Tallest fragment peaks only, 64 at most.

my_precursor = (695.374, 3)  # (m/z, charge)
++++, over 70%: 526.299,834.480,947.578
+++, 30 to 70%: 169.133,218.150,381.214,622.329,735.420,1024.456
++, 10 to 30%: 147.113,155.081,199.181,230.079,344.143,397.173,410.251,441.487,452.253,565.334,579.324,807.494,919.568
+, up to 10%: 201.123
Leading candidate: GVPRPDLVLLNDDDLAYAK, very high
Mods: none | Chemical formula: C93H150N24O30 | Calculated monoisotopic mass: 2083.0950 Da | Cleavages seen: 11 of 18 | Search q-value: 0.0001 | Residues the ladder does not order: G1-R4, P5-D6, N11-D14
Assigned peaks: 834.480 is b8, 947.578 is b9, 735.420 is b7, 622.329 is b6, 218.150 is y2, 1024.456 is y9, 381.214 is y3, 147.113 is y1, 919.568 is a9, 452.253 is y4, 565.334 is y5, 344.143 is internal DDL, 410.251 is b4, 230.079 is internal ND, 579.324 is internal PRPDL, 201.123 is y2-NH3

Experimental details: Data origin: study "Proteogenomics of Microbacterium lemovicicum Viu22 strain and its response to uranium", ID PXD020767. The sample was taken from Microbacterium sp. LEw-1055. The sample: strain: Viu22. Enzyme: trypsin. Instrument used: Q Exactive HF.